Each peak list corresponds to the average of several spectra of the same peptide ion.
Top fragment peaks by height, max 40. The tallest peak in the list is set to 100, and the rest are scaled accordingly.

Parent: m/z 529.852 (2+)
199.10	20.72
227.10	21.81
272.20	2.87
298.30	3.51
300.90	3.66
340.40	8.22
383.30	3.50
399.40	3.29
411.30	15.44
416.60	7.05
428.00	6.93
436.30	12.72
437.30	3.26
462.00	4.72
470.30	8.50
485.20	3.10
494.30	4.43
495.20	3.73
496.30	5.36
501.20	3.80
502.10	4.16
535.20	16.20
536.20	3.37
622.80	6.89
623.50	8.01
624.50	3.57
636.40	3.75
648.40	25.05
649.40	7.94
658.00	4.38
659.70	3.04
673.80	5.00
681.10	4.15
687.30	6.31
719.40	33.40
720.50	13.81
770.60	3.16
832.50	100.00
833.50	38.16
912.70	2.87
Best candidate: LILALVFAAK
P(correct): 99%
Next best: nothing close
Molecular formula: C53H91N11O11 | Monoisotopic mass: 1057.6900 Da | Share of listed intensity explained: 78%
Peak assignments:
199.10	20.72 "a2"
227.10	21.81 "b2"
272.20	2.87 "y3-NH3"
298.30	3.51 "unknown"
300.90	3.66 "unknown"
340.40	8.22 "b3"
383.30	3.50 "a4"
399.40	3.29 "unknown"
411.30	15.44 "b4"
416.60	7.05 "unknown"
428.00	6.93 "unknown"
436.30	12.72 "y4"
437.30	3.26 "y4 isotope"
462.00	4.72 "unknown"
470.30	8.50 "unknown"
485.20	3.10 "unknown"
494.30	4.43 "unknown"
495.20	3.73 "unknown"
496.30	5.36 "unknown"
501.20	3.80 "unknown"
502.10	4.16 "unknown"
535.20	16.20 "y5"
536.20	3.37 "y5 isotope"
622.80	6.89 "unknown"
623.50	8.01 "b6"
624.50	3.57 "b6 isotope"
636.40	3.75 "unknown"
648.40	25.05 "y6"
649.40	7.94 "y6 isotope"
658.00	4.38 "unknown"
659.70	3.04 "unknown"
673.80	5.00 "unknown"
681.10	4.15 "unknown"
687.30	6.31 "unknown"
719.40	33.40 "y7"
720.50	13.81 "y7 isotope"
770.60	3.16 "b7"
832.50	100.00 "y8"
833.50	38.16 "y8 isotope"
912.70	2.87 "b9"

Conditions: This one is from Escherichia coli. Fragmented using CID. Fragment m/z values are accurate only to about 0.5.